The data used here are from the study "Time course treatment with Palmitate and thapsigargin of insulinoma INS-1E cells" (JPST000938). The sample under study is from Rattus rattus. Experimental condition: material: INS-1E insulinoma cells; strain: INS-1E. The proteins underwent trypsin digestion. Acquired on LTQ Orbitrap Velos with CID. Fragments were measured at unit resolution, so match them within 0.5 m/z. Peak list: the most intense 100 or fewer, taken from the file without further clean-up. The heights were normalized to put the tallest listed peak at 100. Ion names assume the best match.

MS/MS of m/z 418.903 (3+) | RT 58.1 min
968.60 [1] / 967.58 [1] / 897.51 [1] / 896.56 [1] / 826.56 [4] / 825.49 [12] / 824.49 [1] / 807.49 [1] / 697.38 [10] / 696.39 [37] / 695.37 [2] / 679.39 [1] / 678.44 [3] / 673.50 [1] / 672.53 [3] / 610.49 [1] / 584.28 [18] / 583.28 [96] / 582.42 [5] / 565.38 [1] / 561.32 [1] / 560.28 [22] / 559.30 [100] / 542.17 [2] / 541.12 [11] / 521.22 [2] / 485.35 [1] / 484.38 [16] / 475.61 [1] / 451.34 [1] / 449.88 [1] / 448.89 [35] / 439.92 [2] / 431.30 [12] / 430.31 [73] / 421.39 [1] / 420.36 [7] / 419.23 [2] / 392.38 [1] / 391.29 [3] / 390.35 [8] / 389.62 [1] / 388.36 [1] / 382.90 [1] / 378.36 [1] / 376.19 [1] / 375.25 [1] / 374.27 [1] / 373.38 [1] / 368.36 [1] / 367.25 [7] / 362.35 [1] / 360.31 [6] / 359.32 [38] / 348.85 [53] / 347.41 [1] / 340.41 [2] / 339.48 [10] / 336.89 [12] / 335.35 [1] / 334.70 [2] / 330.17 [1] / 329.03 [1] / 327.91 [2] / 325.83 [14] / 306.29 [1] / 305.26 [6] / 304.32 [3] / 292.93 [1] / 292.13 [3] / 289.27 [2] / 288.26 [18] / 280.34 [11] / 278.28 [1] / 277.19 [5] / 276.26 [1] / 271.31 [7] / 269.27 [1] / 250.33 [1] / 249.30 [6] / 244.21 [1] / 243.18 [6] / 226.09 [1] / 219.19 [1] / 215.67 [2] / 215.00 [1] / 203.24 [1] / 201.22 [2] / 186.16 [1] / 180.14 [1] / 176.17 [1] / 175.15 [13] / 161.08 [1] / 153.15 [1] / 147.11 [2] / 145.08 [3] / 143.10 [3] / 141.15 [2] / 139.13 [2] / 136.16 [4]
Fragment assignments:
175.15  y1
288.26  y2
359.32  y3
430.31  y4
559.30  y5
280.34  y5(2+)
672.53  y6
336.89  y6(2+)
583.28  b2
696.39  b3
348.85  b3(2+)
825.49  b4
448.89  b5(2+)
484.38  b6(2+)
541.12  b7(2+)
678.44  b3-18
136.16  immonium Y
360.31  y3 M+1
431.30  y4 M+1
560.28  y5 M+1
584.28  b2 M+1
673.50  y6 M+1
679.39  b3-18 M+1
697.38  b3 M+1
826.56  b4 M+1
Proposed sequence: (itraq8)-DYLEAAIR, 0.99
Modifications: an iTRAQ 8-plex tag on the N-terminus
Chemical formula: C49[13C]7H91N14[15N]O17
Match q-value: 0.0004
Observed mass: 1253.687 Da